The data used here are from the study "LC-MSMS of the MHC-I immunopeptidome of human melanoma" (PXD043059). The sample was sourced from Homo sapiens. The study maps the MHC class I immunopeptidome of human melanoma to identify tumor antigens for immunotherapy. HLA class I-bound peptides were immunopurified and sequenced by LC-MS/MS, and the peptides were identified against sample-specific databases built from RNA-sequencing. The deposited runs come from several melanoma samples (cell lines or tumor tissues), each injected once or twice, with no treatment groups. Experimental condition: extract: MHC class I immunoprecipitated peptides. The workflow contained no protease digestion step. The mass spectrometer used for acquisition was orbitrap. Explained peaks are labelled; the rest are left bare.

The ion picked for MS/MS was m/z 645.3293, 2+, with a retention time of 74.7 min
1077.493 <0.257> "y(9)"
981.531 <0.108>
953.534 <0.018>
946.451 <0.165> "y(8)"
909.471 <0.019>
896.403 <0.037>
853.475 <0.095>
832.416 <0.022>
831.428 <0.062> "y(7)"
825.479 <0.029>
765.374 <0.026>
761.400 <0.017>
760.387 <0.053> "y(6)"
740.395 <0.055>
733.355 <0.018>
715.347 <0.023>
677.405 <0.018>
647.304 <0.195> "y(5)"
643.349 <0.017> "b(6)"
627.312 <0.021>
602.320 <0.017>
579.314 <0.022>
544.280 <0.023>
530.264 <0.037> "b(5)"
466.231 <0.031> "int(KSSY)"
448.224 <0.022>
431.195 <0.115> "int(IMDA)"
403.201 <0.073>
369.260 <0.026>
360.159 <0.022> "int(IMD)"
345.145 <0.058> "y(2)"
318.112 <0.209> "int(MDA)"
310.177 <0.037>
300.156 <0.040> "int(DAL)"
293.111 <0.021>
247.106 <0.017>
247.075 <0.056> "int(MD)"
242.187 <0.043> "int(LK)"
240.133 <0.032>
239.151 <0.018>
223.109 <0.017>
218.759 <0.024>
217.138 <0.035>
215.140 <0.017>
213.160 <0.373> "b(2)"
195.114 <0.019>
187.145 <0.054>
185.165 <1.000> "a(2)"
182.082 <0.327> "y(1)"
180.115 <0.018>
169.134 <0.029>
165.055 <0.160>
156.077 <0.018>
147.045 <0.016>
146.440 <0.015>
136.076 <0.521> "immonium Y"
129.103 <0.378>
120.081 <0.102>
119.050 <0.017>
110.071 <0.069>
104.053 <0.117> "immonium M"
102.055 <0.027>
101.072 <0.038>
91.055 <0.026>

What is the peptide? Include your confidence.
#1 VIMDALKSSYY - 0.99